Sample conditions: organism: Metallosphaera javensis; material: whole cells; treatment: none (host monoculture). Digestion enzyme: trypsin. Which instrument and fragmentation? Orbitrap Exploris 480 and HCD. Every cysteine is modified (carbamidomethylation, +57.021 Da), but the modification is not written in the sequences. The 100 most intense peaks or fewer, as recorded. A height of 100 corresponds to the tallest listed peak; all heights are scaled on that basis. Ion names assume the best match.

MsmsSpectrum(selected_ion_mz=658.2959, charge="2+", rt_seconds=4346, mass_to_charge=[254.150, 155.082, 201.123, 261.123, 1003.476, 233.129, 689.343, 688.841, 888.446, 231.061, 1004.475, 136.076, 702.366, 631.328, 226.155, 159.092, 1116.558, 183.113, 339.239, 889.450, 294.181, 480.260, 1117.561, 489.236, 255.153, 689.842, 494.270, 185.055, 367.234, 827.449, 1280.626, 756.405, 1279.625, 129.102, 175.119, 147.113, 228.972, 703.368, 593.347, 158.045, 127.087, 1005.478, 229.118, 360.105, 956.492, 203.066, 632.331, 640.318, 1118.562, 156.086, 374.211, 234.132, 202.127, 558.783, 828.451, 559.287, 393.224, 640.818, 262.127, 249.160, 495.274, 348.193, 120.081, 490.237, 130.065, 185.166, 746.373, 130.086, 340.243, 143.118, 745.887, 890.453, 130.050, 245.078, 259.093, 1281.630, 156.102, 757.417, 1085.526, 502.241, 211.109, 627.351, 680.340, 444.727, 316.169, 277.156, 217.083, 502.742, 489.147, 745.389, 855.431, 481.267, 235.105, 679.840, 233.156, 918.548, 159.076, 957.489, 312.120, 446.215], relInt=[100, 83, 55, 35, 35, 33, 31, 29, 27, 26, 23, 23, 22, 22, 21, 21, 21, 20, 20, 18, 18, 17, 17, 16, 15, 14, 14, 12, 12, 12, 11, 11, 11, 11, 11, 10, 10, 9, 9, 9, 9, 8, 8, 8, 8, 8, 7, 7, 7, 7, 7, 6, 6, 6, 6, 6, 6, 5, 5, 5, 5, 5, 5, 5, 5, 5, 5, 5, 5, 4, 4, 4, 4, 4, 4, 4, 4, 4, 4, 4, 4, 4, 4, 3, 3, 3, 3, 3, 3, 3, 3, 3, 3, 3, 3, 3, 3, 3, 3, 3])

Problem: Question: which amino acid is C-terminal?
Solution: The residue is lysine (K).

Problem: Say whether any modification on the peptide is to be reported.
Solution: None to report.

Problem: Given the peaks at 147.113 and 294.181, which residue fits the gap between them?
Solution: The two peaks differ by 147.068; this matches phenylalanine (F), residue mass 147.068.

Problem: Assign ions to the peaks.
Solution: y1 (147.113), y2 (294.181), y3 (480.260), y4 (593.347), y5 (756.405), y6 (827.449), y7 (956.492), y8 (1085.526), b2 (231.061), b3 (360.105), b4 (489.147), y1-H2O (129.102), y1-NH3 (130.086), y2-NH3 (277.156), a2 (203.066), imm F (120.081), imm Y (136.076), imm W (159.092), y3 iso1 (481.267), y6 iso1 (828.451), y7 iso1 (957.489)

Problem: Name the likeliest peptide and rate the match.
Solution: DDEEAYLWFK, 99%
Likely co-fragmented peptide: EVPGVIPYIDWAHTFAR (3+, m/z 657.68): y1 (175.119), b2 (229.118), y3 (393.224), y4 (494.270), y5 (631.328), y6 (702.366), y7 (888.446), y8 (1003.476), y9 (1116.558), y10 (1279.625)